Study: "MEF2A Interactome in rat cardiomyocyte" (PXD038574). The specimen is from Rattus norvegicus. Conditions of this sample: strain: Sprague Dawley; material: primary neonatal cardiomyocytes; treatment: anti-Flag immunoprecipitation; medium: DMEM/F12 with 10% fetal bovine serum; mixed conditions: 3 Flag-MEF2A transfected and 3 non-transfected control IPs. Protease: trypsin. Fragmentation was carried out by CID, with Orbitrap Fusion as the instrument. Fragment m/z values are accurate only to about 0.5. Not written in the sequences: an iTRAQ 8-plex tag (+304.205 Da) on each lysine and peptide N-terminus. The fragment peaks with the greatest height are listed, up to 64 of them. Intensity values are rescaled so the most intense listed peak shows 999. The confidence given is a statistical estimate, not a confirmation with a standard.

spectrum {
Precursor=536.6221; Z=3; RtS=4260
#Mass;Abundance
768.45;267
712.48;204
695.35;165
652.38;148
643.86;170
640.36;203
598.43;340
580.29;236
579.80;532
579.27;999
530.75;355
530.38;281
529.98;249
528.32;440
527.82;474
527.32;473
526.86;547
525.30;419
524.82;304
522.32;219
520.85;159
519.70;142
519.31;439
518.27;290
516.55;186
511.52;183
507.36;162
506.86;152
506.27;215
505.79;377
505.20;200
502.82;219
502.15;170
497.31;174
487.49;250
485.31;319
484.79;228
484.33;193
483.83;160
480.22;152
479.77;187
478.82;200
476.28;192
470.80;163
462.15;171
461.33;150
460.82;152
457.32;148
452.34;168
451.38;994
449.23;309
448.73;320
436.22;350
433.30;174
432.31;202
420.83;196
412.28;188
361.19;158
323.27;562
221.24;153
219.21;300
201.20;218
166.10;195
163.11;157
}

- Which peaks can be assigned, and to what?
  - y4 2+, 420.83
- b5 2+, 448.73
- y1, 451.38
- y1 M+1, 452.34
- y5 2+, 484.79
- b6 2+, 505.79
- parent-H2O 3+, 530.75
- b7 2+, 579.27
- y2, 598.43
- b3, 640.36
- y3, 712.48
- b4, 768.45

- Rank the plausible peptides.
  DGYQQNFK [99%]

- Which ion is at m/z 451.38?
  m/z 451.38 is identified as y1, representing the last residue (K), charge 1+.

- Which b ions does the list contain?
  b3, b4, b5, b6 and b7.

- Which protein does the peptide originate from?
  Caprin-1 (Caprin1, Q5M9G3), residues 666 to 673.